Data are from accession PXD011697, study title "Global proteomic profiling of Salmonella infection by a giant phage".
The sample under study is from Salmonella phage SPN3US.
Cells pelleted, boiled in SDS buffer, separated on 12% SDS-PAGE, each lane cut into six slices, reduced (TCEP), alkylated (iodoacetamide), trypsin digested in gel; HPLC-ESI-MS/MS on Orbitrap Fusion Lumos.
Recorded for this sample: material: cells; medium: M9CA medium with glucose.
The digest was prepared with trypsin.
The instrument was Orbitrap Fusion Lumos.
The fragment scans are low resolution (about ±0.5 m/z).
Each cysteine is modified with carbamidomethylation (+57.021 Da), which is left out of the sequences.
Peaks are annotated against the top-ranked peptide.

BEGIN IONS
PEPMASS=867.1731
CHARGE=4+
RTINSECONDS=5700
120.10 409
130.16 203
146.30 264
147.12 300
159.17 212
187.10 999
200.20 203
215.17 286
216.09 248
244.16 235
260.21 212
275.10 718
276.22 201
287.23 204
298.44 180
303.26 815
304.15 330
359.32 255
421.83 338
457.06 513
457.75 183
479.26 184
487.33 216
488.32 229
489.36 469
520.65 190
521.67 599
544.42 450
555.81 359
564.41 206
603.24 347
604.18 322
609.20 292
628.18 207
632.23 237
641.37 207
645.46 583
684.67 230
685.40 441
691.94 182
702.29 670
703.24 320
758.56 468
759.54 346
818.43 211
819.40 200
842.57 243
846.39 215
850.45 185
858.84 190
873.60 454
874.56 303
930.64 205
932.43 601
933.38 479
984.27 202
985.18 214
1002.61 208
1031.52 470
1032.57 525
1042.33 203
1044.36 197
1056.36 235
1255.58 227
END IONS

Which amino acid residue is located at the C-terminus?
Lysine, symbol K.

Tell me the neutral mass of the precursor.
The m/z less the proton mass (1.00728), all multiplied by 4, is 3464.663 Da.

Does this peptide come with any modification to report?
Yes. Modification entry: oxidation on M17 and oxidation on M18.

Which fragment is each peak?
y1 = 147.12 | y2 = 260.21 | y3 = 359.32 | y4 = 487.33 | y4^2 = 244.16 | y5 = 544.42 | y6 = 645.46 | y7 = 758.56 | y8 = 873.60 | b2 = 215.17 | b10 = 1056.36 | b11^2 = 564.41 | b12 = 1255.58 | b18^2 = 1002.61 | y1-NH3 = 130.16 | y17-H2O^2 = 984.27 | b5-H2O = 488.32 | a2 = 187.10 | Imm-F = 120.10 | y8 isotope = 874.56

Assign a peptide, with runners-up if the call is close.
1) DVPGHTSFTNAQLLDIM[Oxidation]M[Oxidation]AQDFQDLTGQVIK [firm, 99%]

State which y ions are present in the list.
y1, y2, y3, y4, y5, y6, y7 and y8.

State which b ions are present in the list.
b2, b10, b11, b12 and b18.

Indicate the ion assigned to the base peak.
Identity of m/z 187.10: a2 - the first 2 residues (DV), charge 1+, minus CO.

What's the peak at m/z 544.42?
The signal at m/z 544.42 is annotated y5: the last 5 residues (GQVIK), charge 1+.